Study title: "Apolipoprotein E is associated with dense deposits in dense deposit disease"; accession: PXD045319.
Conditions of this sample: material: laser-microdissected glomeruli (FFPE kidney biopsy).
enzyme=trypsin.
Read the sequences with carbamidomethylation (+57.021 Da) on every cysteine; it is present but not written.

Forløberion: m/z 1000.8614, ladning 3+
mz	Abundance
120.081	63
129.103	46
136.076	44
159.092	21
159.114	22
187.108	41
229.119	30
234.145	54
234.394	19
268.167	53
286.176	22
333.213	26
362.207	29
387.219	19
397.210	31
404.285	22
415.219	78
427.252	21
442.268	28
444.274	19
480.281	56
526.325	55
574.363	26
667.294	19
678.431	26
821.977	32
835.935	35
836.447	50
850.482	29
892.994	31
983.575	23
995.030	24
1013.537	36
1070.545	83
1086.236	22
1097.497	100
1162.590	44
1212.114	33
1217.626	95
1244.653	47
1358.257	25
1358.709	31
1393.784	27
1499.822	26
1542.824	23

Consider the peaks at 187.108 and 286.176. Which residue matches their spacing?
It works out to 99.068, which fits valine (V) (residue mass 99.068).

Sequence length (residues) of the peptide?
Length: 26 residues.

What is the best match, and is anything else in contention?
VSVEVEKPREELFQLFGYGDVVFVSK, 99%

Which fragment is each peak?
immonium F 120.08 | y1-H2O 129.10 | immonium Y 136.08 | a2 159.11 | b2 187.11 | internal VE 229.12 | y2 234.15 | b3-H2O 268.17 | b3 286.18 | y3 333.21 | b4-H2O 397.21 | b4 415.22 | y4 480.28 | y6 678.43 | b14 2+ 835.94 | y8 850.48 | y9 1013.54 | y10 1070.55 | y11 1217.63 | b13 1542.82

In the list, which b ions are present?
b2, b3, b4, b13 and b14.

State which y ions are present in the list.
y2, y3, y4, y6, y8, y9, y10 and y11.

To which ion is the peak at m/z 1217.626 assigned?
m/z: 1217.626 | Ion: y11 | Description: the last 11 residues (FGYGDVVFVSK), charge 1+

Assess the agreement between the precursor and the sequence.
The calculated m/z is 1000.8621, so the error is -0.7 ppm.